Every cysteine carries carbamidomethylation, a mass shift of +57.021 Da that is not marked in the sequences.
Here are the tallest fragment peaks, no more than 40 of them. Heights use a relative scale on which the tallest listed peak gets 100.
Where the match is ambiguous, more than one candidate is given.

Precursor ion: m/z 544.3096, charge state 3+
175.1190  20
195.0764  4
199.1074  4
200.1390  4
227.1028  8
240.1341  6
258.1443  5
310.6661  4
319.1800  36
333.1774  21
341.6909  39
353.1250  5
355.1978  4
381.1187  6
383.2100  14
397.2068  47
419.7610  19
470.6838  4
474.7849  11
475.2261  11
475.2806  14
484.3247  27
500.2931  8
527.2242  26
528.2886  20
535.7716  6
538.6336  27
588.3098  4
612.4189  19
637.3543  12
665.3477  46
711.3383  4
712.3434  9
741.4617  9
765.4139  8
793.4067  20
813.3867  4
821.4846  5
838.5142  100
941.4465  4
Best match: RLGNSHQPEKPLVR (99%)
Modified residues: none
Molecular formula: C70H119N25O20
Precursor error: +0.4 ppm
Explained intensity: 71%
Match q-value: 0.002
Source protein: Double-strand break repair protein MRE11 (MRE11, P49959)
Location: 351-364
Organism: Homo sapiens
Order not shown by the fragments: R1-S5, P11-V13
Annotated peaks:
175.1190  20 y1
195.0764  4 unknown
199.1074  4 int PE-CO
200.1390  4 unknown
227.1028  8 int PE
240.1341  6 int EK-H2O
258.1443  5 int EK
310.6661  4 unknown
319.1800  36 unknown
333.1774  21 b6++
341.6909  39 unknown
353.1250  5 unknown
355.1978  4 int PEK
381.1187  6 unknown
383.2100  14 unknown
397.2068  47 b7++
419.7610  19 y7++
470.6838  4 unknown
474.7849  11 y8-H2O++
475.2261  11 unknown
475.2806  14 y8-NH3++
484.3247  27 y4
500.2931  8 a5
527.2242  26 unknown
528.2886  20 b5
535.7716  6 unknown
538.6336  27 precursor-NH3+++
588.3098  4 unknown
612.4189  19 y5
637.3543  12 a6
665.3477  46 b6
711.3383  4 unknown
712.3434  9 unknown
741.4617  9 y6
765.4139  8 a7
793.4067  20 b7
813.3867  4 unknown
821.4846  5 y7-NH3
838.5142  100 y7
941.4465  4 unknown

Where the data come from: Sample species: Homo sapiens. Sample conditions: material: purified recombinant MRN complex with ATM and DNA; strain: Expi293F (expression host); treatment: BS3 crosslinking with 80 bp dsDNA, ATP and ATM; extract: in-gel trypsin digest. Proteins were subjected to digestion with trypsin. The peptides were measured on Orbitrap Exploris 480. Where isotope peaks gave a fragment's charge, it was converted to its singly charged m/z.